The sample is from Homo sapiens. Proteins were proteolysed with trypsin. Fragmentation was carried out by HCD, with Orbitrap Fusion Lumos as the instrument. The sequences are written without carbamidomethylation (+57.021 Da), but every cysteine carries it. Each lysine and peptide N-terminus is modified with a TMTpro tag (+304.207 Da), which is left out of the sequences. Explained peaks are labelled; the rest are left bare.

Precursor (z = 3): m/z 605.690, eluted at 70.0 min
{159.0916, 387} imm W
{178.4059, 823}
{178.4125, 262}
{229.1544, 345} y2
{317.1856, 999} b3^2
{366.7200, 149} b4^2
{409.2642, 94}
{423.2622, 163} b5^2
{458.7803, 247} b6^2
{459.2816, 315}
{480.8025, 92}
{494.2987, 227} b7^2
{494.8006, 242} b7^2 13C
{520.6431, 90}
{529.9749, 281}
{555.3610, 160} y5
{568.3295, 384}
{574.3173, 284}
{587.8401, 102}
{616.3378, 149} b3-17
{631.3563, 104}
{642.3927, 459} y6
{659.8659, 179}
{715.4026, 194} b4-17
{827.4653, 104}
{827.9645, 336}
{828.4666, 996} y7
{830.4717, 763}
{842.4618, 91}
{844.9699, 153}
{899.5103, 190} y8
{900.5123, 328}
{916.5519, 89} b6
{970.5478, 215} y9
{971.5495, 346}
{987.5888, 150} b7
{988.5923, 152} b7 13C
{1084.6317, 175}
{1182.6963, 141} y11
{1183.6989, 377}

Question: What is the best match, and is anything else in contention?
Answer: RGDVLAAWSGIRPL
Estimated confidence: 0.99

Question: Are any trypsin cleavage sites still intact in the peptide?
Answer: 1 skipped, after R1.

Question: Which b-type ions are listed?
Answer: b3, b4, b5, b6 and b7.

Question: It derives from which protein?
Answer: Glycerol-3-phosphate dehydrogenase, mitochondrial (GPD2, P43304), residues 391 to 404.